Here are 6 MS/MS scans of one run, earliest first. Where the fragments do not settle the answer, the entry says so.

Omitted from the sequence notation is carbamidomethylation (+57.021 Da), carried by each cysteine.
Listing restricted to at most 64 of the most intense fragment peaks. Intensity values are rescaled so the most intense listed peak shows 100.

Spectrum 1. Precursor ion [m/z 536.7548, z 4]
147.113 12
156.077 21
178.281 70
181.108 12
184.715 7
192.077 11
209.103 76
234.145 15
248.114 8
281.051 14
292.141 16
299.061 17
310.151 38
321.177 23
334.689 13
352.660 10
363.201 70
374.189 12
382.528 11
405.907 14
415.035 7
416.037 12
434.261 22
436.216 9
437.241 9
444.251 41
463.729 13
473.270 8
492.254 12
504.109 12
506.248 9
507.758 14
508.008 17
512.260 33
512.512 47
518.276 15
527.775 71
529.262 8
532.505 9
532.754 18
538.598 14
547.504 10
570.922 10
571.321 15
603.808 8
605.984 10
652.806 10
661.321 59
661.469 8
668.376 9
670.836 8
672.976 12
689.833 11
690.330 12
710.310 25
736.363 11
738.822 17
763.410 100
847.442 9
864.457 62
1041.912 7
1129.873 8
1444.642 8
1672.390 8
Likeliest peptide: RTVTHRTNS[+79.9663]GGGDGPHISSK
Confidence: long shot
Other contenders: RT[+79.9663]VTHRTNSGGGDGPHISSK, long shot; RTVTHRT[+79.9663]NSGGGDGPHISSK, long shot; RTVT[+79.9663]HRTNSGGGDGPHISSK, long shot
The site of the modification is ambiguous.
Measured neutral mass: 2142.990 Da
Labelled peaks, taking the likeliest candidate: 147.11 y1 | 234.15 y2 | 292.14 internal GPH | 321.18 y3 | 334.69 y6 2+ | 363.20 y7 2+ | 434.26 y4 | 506.25 y11 2+ | 512.26 p-H3PO4 4+ | 512.51 p-H3PO4 4+ 13C | 518.28 b9-H3PO4 2+ | 532.51 p-NH3 4+ | 532.75 p-NH3 4+ 13C | 570.92 b16 3+ | 571.32 y5 | 603.81 b12-H3PO4 2+ | 661.32 b13-H3PO4 2+ | 668.38 y6 | 689.83 b14-H3PO4 2+ | 690.33 b14-H3PO4 2+ 13C | 710.31 b13 2+ | 738.82 b14 2+

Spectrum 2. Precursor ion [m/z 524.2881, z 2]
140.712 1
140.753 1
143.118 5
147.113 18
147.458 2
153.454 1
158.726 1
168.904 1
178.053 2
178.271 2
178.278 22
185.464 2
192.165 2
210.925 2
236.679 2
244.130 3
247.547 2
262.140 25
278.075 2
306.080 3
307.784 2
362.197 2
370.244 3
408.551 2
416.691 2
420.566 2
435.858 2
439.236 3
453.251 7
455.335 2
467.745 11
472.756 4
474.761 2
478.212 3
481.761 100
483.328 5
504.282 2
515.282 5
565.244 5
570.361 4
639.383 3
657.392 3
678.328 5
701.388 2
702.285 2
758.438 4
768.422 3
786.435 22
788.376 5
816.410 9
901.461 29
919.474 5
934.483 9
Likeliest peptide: LGGK[+14.0157]LSSEDK
Confidence: very likely
Other contenders: none found
Chemical formula: C44H78N12O17; Calculated mass: 1046.5608 Da; Measured neutral mass: 1046.562 Da
Labelled peaks: 143.12 a2 | 147.11 y1 | 244.13 y2-H2O | 262.14 y2 | 370.24 b4 | 439.24 y8 2+ | 455.34 a5 | 467.75 y9 2+ | 478.21 y4 | 483.33 b5 | 515.28 p-H2O 2+ | 565.24 y5 | 570.36 b6 | 639.38 b7-H2O | 657.39 b7 | 678.33 y6 | 758.44 a8 | 768.42 b8-H2O | 786.44 b8 | 901.46 b9 | 934.48 y9

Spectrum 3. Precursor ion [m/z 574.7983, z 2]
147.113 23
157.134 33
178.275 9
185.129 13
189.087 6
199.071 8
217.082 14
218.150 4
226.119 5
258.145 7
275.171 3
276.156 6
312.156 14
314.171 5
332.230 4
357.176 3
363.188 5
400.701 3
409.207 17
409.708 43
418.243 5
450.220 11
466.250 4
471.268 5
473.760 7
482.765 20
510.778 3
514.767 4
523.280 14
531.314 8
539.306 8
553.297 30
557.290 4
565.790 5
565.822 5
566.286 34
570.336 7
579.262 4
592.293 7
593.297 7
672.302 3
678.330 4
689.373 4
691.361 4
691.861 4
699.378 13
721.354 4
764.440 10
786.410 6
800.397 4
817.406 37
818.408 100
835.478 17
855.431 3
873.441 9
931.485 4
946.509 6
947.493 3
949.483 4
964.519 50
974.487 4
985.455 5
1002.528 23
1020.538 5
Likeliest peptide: [+43.0058]-RATVVESSEK
Confidence: likely
Other contenders: none found
Measured neutral mass: 1147.582 Da
Labelled peaks: 147.11 y1 | 258.15 y2-H2O | 276.16 y2 | 363.19 y3 | 450.22 y4 | 471.27 b4 | 565.79 p-H2O 2+ | 566.29 p-NH3 2+ | 570.34 b5 | 579.26 y5 | 678.33 y6 | 699.38 b6 | 786.41 b7 | 855.43 b8-H2O | 873.44 b8 | 949.48 y9 | 985.46 b9-NH3

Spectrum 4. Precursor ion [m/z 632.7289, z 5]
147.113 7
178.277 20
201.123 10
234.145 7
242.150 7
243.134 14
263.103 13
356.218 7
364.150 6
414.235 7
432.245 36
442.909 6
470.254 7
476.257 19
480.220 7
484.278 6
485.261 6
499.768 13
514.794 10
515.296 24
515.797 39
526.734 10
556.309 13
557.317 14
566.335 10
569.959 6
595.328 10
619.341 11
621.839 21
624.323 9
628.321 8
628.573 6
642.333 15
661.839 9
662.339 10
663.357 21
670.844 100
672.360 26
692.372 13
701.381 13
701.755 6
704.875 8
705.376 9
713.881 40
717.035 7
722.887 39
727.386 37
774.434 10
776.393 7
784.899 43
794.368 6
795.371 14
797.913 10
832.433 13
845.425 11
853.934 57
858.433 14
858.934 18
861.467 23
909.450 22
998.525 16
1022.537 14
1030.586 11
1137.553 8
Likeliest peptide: [+43.0058]-GPRHKPGIVQETTFDLGGDIHSGTALPTSK
Confidence: toss-up
Other contenders: none found
Measured neutral mass: 3158.608 Da
Labelled peaks: 147.11 y1 | 234.15 y2 | 263.10 internal FD | 364.15 internal TFD | 414.24 y4-H2O | 432.25 y4 | 484.28 b9-H2O 2+ | 485.26 y15 3+ | 499.77 y10 2+ | 556.31 y11 2+ | 557.32 b10 2+ | 619.34 b5 | 621.84 b11 2+ | 642.33 y13 2+ | 661.84 y14-H2O 2+ | 662.34 y14-H2O 2+ 13C | 663.36 b12-H2O 2+ | 670.84 y14 2+ | 672.36 b12 2+ | 713.88 b13-H2O 2+ | 722.89 b13 2+ | 727.39 y15 2+ | 774.43 y8 | 776.39 y16-NH3 2+ | 784.90 y16 2+ | 845.43 b15-NH3 2+ | 853.93 b15 2+ | 858.43 y17 2+ | 858.93 y17 2+ 13C | 861.47 y9 | 998.53 y10

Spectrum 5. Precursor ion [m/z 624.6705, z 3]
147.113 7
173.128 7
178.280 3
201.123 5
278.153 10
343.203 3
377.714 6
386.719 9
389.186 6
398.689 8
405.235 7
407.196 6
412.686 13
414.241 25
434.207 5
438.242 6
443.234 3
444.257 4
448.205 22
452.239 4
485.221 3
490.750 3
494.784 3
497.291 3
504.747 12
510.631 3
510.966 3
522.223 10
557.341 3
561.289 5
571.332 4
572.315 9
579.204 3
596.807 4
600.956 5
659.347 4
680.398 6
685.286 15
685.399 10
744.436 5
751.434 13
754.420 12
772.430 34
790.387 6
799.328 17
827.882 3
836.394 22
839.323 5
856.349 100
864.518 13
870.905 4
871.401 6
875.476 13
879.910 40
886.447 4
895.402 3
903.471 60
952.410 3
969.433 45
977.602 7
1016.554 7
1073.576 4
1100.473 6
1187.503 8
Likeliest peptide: N[+0.9840]GQTREHALLAYTLGVK
Confidence: very likely
Other contenders: none found
Chemical formula: C82H134N24O26; Calculated mass: 1870.9901 Da; Measured neutral mass: 1870.990 Da
Labelled peaks: 147.11 y1 | 412.69 b7 2+ | 448.21 b8 2+ | 504.75 b9 2+ | 561.29 b10 2+ | 596.81 b11 2+ | 680.40 y6 | 751.43 y7 | 864.52 y8 | 895.40 b8 | 977.60 y9

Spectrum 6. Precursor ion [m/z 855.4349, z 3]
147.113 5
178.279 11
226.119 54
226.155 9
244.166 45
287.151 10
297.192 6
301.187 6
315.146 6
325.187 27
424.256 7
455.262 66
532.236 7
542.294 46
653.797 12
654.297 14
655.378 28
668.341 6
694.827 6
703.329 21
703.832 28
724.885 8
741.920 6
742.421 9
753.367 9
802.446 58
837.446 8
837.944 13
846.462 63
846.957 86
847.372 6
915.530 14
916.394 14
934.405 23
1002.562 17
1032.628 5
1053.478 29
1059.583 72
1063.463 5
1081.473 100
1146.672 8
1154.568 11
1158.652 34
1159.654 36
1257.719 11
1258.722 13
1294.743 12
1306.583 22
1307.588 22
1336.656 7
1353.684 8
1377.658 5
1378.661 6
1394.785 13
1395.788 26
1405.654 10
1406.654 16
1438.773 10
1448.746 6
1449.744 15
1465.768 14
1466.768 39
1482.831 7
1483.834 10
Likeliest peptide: RISGECGSSFPQVVGSLFLSPGGPK at M+1
Confidence: very likely
Other contenders: none found
Chemical formula: C113H179N31O35S; Calculated mass: 2562.2901 Da; Measured neutral mass: 2563.283 Da (M+1 peak)
Labelled peaks: 147.11 y1 | 226.12 internal PQ | 226.16 y2-H2O | 244.17 y2 | 301.19 y3 | 325.19 internal PQV | 424.26 internal PQVV | 455.26 y5 | 532.24 b10-H2O 2+ | 542.29 y6 | 653.80 b12 2+ | 654.30 b12 2+ 13C | 655.38 y7 | 741.92 y15 2+ | 742.42 y15 2+ 13C | 802.45 y8 | 847.37 b8 | 915.53 y9 | 916.39 b9-H2O | 934.41 b9 | 1002.56 y10 | 1053.48 a10 | 1059.58 y11 | 1063.46 b10-H2O | 1081.47 b10 | 1158.65 y12 | 1159.65 y12 13C | 1257.72 y13 | 1258.72 y13 13C | 1306.58 b12 | 1307.59 b12 13C | 1377.66 a13 | 1378.66 a13 13C | 1405.65 b13 | 1406.65 b13 13C | 1482.83 y15 | 1483.83 y15 13C

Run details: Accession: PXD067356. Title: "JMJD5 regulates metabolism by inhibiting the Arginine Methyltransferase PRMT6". The study covers Homo sapiens and Mus musculus. The sample: genotype: JMJD5 catalytically dead mutant. Digestion was done with trypsin. Instrument and fragmentation method: Orbitrap Fusion Lumos, HCD.